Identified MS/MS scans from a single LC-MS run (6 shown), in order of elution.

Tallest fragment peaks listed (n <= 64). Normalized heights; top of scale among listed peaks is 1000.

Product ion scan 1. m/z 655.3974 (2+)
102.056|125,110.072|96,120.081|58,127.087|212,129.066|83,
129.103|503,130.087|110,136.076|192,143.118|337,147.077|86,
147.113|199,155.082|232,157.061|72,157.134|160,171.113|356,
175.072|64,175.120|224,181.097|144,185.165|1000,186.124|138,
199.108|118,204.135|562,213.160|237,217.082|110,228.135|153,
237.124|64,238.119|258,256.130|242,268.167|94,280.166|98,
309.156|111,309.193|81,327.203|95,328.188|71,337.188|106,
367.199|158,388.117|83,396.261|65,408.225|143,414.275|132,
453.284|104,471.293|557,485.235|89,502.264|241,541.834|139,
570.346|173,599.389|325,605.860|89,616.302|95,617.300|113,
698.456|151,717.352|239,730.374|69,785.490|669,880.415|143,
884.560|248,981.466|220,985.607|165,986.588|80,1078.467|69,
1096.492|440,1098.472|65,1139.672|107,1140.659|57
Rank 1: VAGPTVSVKGPLGK 0.99
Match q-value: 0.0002
Annotated peaks: 147.113 [y1]; 204.135 [y2]; 414.275 [y4]; 471.293 [y5]; 599.389 [y6]; 698.456 [y7]; 785.490 [y8]; 884.560 [y9]; 985.607 [y10]; 541.834 [y11++]; 1139.672 [y12]; 570.346 [y12++]; 605.860 [y13++]; 171.113 [b2]; 228.135 [b3]; 129.103 [y1-H2O]; 130.087 [y1-NH3]; 186.124 [y2-H2O]; 396.261 [y4-H2O]; 408.225 [b5-H2O]; 143.118 [a2]; 238.119 [int. GPT-H2O]; 256.130 [int. GPT]; 268.167 [int. GPL]
Probably mixed in: VIDTYTNPTER, 2+, precursor 654.83. Ions: 175.120 [y1]; 213.160 [b2]; 328.188 [b3]; 502.264 [y4]; 616.302 [y5]; 717.352 [y6]; 880.415 [y7]; 981.466 [y8]; 1096.492 [y9]

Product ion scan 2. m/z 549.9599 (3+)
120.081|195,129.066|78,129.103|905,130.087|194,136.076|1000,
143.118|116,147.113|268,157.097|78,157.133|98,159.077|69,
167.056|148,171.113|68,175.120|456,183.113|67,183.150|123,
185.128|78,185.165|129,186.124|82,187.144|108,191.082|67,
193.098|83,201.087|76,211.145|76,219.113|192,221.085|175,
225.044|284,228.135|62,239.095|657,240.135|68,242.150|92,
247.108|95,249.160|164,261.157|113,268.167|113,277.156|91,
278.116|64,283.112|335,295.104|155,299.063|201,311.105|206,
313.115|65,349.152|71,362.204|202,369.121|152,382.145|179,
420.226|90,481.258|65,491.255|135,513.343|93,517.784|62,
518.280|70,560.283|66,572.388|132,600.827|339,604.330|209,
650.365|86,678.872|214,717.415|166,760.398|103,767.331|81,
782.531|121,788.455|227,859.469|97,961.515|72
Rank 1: AGYGVVGAASRGEQAVR 0.90
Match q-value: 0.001
Annotated peaks: 175.120 [y1]; 600.827 [y12++]; 650.365 [y13++]; 678.872 [y14++]; 760.398 [y15++]; 129.066 [b2]; 349.152 [b4]; 228.135 [int. VGA]; 278.116 [int. GYG]; 136.076 [imm. Y]
Probably mixed in: M(ox)YAIIETGGK, 2+, precursor 549.78. Ions: 147.113 [y1]; 261.157 [y3]; 311.105 [b2]; 362.204 [y4]; 382.145 [b3]; 604.330 [y6]; 717.415 [y7]; 788.455 [y8]

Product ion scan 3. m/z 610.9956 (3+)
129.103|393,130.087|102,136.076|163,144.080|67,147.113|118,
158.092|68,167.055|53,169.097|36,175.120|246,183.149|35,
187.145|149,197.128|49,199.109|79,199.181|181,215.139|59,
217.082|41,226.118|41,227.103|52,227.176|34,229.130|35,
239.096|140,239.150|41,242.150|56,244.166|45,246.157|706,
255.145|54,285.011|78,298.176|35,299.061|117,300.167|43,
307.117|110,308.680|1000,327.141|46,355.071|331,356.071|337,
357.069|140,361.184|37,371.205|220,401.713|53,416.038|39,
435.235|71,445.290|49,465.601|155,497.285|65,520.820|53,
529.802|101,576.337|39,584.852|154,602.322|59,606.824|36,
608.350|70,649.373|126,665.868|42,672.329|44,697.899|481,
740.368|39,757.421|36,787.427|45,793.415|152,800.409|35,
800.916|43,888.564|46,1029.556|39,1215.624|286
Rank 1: ITTLDRTVEADVRDAR 0.90
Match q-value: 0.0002
Annotated peaks: 175.120 [y1]; 246.157 [y2]; 361.184 [y3]; 308.680 [y5++]; 401.713 [y7++]; 215.139 [b2]; 1029.556 [b9]; 1215.624 [b11]; 793.415 [b14++]; 158.092 [y1-NH3]; 229.130 [y2-NH3]; 300.167 [y5-NH3++]; 800.409 [y14-NH3++]; 197.128 [b2-H2O]; 298.176 [b3-H2O]; 187.145 [a2]; 371.205 [int. DVR]; 800.916 [y14-NH3++ iso1]

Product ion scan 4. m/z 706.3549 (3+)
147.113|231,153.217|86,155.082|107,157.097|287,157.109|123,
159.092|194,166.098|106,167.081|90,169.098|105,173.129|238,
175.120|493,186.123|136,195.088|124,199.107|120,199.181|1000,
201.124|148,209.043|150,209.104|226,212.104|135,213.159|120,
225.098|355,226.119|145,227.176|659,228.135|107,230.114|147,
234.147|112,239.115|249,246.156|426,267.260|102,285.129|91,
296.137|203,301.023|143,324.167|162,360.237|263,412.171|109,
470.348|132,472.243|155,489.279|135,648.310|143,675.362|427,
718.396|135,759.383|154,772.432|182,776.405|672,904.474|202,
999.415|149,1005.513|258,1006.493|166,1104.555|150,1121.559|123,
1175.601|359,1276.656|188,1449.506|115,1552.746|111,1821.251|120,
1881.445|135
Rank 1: ILVSHADNFDTQTWERGK 0.90
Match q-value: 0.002
Annotated peaks: 147.113 [y1]; 360.237 [y3]; 489.279 [y4]; 675.362 [y5]; 776.405 [y6]; 904.474 [y7]; 1005.513 [y8]; 227.176 [b2]; 186.123 [y2-H2O]; 759.383 [y6-NH3]; 718.396 [b7-H2O]; 199.181 [a2]; 296.137 [int. SHA]; 324.167 [int. VSH]; 159.092 [imm. W]

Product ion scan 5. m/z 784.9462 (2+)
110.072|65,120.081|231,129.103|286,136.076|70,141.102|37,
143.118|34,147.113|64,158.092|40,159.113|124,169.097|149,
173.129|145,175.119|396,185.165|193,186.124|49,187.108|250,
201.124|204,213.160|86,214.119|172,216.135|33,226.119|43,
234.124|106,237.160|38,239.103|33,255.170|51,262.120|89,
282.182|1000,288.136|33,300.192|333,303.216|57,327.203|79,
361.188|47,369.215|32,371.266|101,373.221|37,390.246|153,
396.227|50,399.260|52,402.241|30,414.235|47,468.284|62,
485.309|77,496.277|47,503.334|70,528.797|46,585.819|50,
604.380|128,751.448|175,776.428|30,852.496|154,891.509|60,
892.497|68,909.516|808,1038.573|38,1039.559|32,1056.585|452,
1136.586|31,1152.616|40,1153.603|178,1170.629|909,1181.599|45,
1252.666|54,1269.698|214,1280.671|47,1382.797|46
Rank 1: VSLVNFGTFTISKR 0.99
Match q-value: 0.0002
Annotated peaks: 175.119 [y1]; 303.216 [y2]; 390.246 [y3]; 503.334 [y4]; 604.380 [y5]; 751.448 [y6]; 852.496 [y7]; 909.516 [y8]; 1056.585 [y9]; 528.797 [y9++]; 1170.629 [y10]; 585.819 [y10++]; 1269.698 [y11]; 187.108 [b2]; 300.192 [b3]; 399.260 [b4]; 158.092 [y1-NH3]; 373.221 [y3-NH3]; 891.509 [y8-H2O]; 892.497 [y8-NH3]; 1038.573 [y9-H2O]; 1039.559 [y9-NH3]; 1152.616 [y10-H2O]; 1153.603 [y10-NH3]; 1252.666 [y11-NH3]; 169.097 [b2-H2O]; 282.182 [b3-H2O]; 496.277 [b5-NH3]; 159.113 [a2]; 371.266 [a4]; 776.428 [prec-NH3++]; 173.129 [int. SL-CO]; 185.165 [int. LV-CO]; 186.124 [int. VN-CO]; 201.124 [int. SL]; 213.160 [int. LV]; 214.119 [int. VN]; 216.135 [int. SK]; 234.124 [int. NF-CO]; 262.120 [int. NF]; 327.203 [int. LVN]; 361.188 [int. VNF]; 414.235 [int. SLVN]; 120.081 [imm. F]

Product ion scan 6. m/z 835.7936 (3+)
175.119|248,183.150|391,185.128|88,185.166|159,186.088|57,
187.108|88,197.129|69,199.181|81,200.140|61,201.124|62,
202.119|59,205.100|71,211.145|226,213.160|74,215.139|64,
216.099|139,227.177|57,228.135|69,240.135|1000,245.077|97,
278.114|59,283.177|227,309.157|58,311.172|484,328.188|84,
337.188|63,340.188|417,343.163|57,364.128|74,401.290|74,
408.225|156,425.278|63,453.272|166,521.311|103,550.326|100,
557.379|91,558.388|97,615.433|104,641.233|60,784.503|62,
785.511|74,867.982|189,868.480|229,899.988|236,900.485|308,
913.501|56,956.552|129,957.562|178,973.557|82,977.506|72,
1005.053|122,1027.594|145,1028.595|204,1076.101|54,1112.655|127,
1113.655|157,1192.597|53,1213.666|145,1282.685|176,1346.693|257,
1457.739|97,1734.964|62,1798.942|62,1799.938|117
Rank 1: SVPAAAPIPIELPEGM(ox)WDRIAKK 0.90
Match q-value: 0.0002
Annotated peaks: 615.433 [y5]; 1346.693 [y11]; 1798.942 [y15]; 899.988 [y15++]; 1005.053 [y17++]; 1076.101 [y19++]; 187.108 [b2]; 1734.964 [y15-CH4SO]; 867.982 [y15-CH4SO++]; 337.188 [b4-H2O]; 408.225 [b5-H2O]; 1028.595 [b11-H2O]; 868.480 [y15-CH4SO++ iso1]; 900.485 [y15++ iso1]; 1799.938 [y15 iso1]
Probably mixed in: VLDEGQAGDNIGVLLR, 2+, precursor 834.95. Ions: 175.119 [y1]; 213.160 [b2]; 328.188 [b3]; 401.290 [y3]; 557.379 [y5]; 784.503 [y7]; 956.552 [y9]; 1027.594 [y10]

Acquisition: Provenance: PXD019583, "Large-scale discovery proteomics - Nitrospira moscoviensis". Organism(s): Nitrospira moscoviensis. Recorded for this sample: strain: M-1; genome: NZ_CP011801.1; material: cells; medium: NOB mineral salts medium with nitrite; setting: membrane bioreactor, steady state; extract: membrane protein fraction (DDM solubilised). Peptides were produced with trypsin as the protease. Data acquired on Q Exactive.